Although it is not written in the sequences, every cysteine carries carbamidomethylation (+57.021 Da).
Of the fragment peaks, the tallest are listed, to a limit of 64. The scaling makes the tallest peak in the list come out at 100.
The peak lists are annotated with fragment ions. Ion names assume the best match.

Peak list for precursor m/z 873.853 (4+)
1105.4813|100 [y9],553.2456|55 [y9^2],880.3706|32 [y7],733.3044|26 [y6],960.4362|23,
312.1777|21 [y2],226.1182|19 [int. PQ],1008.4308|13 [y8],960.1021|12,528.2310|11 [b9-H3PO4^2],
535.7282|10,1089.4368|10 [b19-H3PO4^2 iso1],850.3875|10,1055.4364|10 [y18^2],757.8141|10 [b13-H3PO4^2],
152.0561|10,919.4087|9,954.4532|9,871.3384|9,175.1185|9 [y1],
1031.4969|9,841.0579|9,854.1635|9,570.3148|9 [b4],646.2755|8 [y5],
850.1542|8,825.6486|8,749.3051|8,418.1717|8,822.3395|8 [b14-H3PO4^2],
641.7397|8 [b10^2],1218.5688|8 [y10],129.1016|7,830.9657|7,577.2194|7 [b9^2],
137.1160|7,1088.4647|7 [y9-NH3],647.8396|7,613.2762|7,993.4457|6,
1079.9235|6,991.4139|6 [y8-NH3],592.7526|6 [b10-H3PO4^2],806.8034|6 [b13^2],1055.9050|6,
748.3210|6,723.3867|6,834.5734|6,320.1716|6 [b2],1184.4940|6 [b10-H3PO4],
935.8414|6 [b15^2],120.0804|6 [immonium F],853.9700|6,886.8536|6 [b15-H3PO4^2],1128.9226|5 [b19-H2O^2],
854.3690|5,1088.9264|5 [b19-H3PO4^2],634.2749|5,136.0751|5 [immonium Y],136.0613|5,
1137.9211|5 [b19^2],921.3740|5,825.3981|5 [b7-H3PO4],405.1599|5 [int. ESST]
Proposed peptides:
#1 YRHLGS[+79.9663]EDDETNDEESSTEIPQFSSCSHR	99%
Mods: phosphorylation on S6 | Theoretical neutral mass: 3491.3845 Da | Cleavages seen: 15 of 28 | Source protein: Microtubule-associated serine/threonine-protein kinase 3 (MAST3, O60307) | Residues whose order the peaks leave open: Y1-R2, H3-L4, G5-D9, N12-D13, S16-E19, S25-S27

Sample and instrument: Sample source (organism): Homo sapiens. The peptides were measured on Orbitrap Fusion.